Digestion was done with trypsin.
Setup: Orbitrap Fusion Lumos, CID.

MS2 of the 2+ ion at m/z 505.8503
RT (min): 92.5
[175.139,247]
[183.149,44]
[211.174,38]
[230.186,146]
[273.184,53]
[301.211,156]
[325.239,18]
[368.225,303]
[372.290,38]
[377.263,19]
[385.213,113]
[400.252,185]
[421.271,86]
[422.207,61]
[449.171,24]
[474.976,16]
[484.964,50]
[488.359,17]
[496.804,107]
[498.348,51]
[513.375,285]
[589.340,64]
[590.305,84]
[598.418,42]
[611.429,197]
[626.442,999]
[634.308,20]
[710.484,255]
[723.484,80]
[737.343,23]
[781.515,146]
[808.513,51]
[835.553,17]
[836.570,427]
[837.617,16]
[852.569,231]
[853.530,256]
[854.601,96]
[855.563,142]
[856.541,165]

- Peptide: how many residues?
  7 residues long.

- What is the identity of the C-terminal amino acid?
  Arginine [R].

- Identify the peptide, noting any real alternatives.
  1) [+229.1629]-AVLIPIR: 99%

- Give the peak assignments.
  498.348: y4, 611.429: y5, 710.484: y6, 301.211: b1, 513.375: b3, 626.442: b4, 723.484: b5, 836.570: b6, 368.225: y3-NH3, 372.290: a2

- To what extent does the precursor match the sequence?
  Calc. m/z 505.8498, error +0.9 ppm.